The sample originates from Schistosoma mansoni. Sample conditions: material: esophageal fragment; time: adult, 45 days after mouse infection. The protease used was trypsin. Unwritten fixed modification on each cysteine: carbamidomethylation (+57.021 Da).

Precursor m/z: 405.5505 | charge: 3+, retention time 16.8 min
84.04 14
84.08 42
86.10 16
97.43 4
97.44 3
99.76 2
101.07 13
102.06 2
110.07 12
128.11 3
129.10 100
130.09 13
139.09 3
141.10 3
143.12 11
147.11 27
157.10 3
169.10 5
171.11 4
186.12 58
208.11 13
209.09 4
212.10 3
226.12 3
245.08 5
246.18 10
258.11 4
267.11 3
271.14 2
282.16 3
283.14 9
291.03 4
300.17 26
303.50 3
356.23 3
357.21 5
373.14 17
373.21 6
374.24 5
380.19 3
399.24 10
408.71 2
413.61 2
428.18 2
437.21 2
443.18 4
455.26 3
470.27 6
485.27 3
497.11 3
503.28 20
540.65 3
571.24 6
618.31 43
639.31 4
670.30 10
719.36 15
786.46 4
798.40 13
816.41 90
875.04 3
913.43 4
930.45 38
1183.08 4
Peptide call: VGKNPTDEQVK (0.99)
PTMs: none; Chemical formula: C51H87N15O19; Theoretical neutral mass: 1213.6303 Da; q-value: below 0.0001; From protein: Citrate synthase (A0A3Q0KVH9); Taxon: Schistosoma mansoni
Peaks accounted for: a2 at 129.10 | y7 at 816.41 | internal GK at 186.12 | y5 at 618.31 | Imm-K-NH3 at 84.08 | y8 at 930.45 | y1 at 147.11 | internal GKN at 300.17 | y4 at 503.28 | internal DEQ at 373.14 | y6 at 719.36 | Imm-E-H2O at 84.04 | y1-NH3 at 130.09 | Imm-Q at 101.07 | y7-H2O at 798.40 | y2 at 246.18 | b4 at 399.24 | internal PTDEQV at 670.30 | internal PTDEQ at 571.24 | y3-NH3 at 357.21 | internal DE at 245.08 | y3 at 374.24 | y8-NH3 at 913.43 | internal PTDE at 443.18 | internal EQ at 258.11 | y3-H2O at 356.23 | y4-H2O at 485.27 | b2-H2O at 139.09 | internal NP at 212.10 | b2 at 157.10 | Imm-E at 102.06 | y7++ at 408.71